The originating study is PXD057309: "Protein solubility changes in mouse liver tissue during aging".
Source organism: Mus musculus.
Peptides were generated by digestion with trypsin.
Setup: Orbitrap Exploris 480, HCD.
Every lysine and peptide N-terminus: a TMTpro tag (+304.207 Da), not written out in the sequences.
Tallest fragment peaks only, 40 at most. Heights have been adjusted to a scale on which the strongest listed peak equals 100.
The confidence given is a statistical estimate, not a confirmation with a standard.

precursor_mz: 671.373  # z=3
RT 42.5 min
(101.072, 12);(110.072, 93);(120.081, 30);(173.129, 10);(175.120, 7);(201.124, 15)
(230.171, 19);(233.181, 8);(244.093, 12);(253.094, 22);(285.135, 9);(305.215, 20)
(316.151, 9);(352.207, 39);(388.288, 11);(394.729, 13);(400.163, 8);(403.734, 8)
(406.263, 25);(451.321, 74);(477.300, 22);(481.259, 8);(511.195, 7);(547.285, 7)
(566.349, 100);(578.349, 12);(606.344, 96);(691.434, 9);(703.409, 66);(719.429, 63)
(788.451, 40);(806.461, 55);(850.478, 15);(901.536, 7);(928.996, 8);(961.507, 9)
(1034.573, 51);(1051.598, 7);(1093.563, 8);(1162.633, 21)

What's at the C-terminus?
Lysine, i.e. K.

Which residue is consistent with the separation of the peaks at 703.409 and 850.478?
Spacing 147.069 -> phenylalanine (F), residue mass 147.068.

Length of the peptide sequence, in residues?
Residues: 12.

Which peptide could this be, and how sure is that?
{"TAELSLDQFHDK": 0.99}

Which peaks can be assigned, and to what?
y1 451.32
y2 566.35
y3 703.41
y3²⁺ 352.21
y4 850.48
y6 1093.56
y6²⁺ 547.29
b1 406.26
b2 477.30
b3 606.34
b4 719.43
b5 806.46
b7 1034.57
b8 1162.63
y5-NH3 961.51
y5-NH3²⁺ 481.26
b5-H2O 788.45
b6-H2O 901.54
a3 578.35
a4 691.43
internal LS-CO 173.13
internal LS 201.12
internal DQ 244.09
internal HD 253.09
internal FH 285.14
internal SLD 316.15
internal FHD 400.16
Imm-Q 101.07
Imm-H 110.07
Imm-F 120.08
whole tag 305.22

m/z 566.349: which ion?
At m/z 566.349: y2, corresponding to the last 2 residues (DK), charge 1+.

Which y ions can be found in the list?
y1, y2, y3, y4 and y6.

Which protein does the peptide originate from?
Calnexin (Canx, P35564), residues 172 to 183.

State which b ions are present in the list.
b1, b2, b3, b4, b5, b7 and b8.